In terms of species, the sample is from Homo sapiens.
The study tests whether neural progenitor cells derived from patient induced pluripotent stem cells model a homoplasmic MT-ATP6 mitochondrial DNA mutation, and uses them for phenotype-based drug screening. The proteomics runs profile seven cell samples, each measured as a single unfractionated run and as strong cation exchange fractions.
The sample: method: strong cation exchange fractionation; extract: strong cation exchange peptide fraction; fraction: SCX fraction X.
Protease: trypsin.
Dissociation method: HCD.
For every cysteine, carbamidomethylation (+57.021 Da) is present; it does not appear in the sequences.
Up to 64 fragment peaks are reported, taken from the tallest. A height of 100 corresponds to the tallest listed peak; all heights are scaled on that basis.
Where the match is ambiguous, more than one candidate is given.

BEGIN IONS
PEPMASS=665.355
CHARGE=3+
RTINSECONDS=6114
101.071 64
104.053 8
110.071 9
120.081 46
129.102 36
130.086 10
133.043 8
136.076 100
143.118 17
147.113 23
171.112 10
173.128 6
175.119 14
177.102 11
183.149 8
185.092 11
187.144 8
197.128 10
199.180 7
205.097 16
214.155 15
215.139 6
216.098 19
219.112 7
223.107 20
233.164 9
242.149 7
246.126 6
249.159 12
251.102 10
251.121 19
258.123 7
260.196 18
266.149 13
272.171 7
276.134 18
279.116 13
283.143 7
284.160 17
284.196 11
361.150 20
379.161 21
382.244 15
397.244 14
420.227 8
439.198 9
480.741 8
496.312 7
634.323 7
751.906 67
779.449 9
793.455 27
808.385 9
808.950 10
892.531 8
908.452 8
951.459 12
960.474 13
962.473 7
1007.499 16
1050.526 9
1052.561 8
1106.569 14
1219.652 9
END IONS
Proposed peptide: YSQIPSVLVMNKVDCLK (99%)
Formula: C88H148N22O26S2 | Theoretical neutral mass: 1993.0377 Da | Backbone bonds with an ion: 10 of 16 | Source protein: GTPase Era, mitochondrial (ERAL1, O75616) | Location: 226-242 | Measured neutral mass: 1993.043 Da
Fragment ions:
101.071,Q immonium
104.053,M immonium
129.102,y1-H2O
130.086,y1-NH3
133.043,C(cam) immonium
136.076,Y immonium
147.113,y1
223.107,a2
251.102,b2
260.196,y2
266.149,int PSV-H2O
284.160,int PSV
361.150,b3-H2O
379.161,b3
397.244,int IPSV
420.227,y3
496.312,int PSVLV
634.323,y5
751.906,y13++
1007.499,y8
1106.569,y9
1219.652,y10